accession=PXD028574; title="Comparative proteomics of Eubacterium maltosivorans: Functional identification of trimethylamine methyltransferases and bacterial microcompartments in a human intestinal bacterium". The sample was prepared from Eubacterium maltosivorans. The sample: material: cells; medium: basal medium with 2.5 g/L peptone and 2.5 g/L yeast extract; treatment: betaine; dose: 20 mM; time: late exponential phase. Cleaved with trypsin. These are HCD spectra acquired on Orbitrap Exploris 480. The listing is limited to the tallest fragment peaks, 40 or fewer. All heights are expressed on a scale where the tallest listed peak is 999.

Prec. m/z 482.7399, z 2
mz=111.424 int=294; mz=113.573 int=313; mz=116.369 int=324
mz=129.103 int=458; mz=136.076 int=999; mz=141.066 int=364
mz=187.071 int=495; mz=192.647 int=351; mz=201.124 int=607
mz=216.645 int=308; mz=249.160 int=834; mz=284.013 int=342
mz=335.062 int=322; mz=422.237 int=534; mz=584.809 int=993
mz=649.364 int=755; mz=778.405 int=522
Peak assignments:
y4 422.237
y6 649.364
y7 778.405
b2 187.071
y1-H2O 129.103
y2-NH3 201.124
Rank 1: ADEVQFGAK (0.90)
Mods: none; Elemental formula: C42H65N11O15; Monoisotopic mass: 963.4662 Da; Error: -0.9 ppm; Intensity explained: 38%; Bond coverage: 3 of 8; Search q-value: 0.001; Protein match: Uncharacterized protein (CPZ25_000335, A0A4P9C5H6); Protein positions: 59-67; Protein's organism: Eubacterium maltosivorans